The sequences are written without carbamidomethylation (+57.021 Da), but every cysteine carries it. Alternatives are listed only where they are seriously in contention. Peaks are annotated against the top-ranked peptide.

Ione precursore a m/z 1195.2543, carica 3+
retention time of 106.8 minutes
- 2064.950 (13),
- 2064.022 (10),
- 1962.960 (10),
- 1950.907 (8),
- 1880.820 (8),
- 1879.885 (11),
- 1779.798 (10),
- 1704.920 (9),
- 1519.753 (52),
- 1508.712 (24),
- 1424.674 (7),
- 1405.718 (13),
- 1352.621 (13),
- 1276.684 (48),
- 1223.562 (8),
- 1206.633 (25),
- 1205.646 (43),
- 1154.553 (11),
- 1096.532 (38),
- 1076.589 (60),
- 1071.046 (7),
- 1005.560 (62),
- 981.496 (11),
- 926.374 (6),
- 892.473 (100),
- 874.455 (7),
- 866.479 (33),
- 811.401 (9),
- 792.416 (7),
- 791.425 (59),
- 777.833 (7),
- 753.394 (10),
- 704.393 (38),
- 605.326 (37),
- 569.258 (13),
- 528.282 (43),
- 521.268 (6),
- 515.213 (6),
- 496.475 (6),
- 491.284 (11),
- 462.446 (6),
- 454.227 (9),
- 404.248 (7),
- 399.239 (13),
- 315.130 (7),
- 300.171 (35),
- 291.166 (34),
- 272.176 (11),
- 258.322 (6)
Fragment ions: y3 +GSK at 291.166, y4 +L at 404.248, y5 +S at 491.284, y6 +N at 605.326, y7 +V at 704.393, y8 +S at 791.425, y9 +T at 892.473, y10 +I at 1005.560, y11 +A at 1076.589, y12 +E at 1205.646, y13 +A at 1276.684, y14 +E at 1405.718, y15 +N at 1519.753, b2 +WL at 300.171, b3 +V at 399.239, b4 +E at 528.282, b6 +PQ at 753.394, b7 +I at 866.479, b8 +D at 981.496, b9 +D at 1096.532, b13 at 1508.712, b16 +LEE at 1879.885, b17 +A at 1950.907, b18 +I at 2064.022, y9-18 at 874.455, a2 at 272.176, int(NEA) at 315.130, int(VEPQ) at 454.227, int(PQIDD) at 569.258
ID: WLVEPQIDDPNSNLEEAINEAEAITSVNSLGSK picked at isotope +1
Certainty: strong, 90%
Modifications: none; Elemental formula: C154H244N40O58; Theoretical neutral mass: 3581.7373 Da; Share of listed intensity explained: 83%; Bond coverage: 23 of 32; Protein match: Endonuclease domain-containing 1 protein (ENDOD1, O94919); Location: 95-127; Protein's organism: Homo sapiens

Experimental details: The sample comes from Homo sapiens. For digestion, trypsin was used. These are HCD spectra.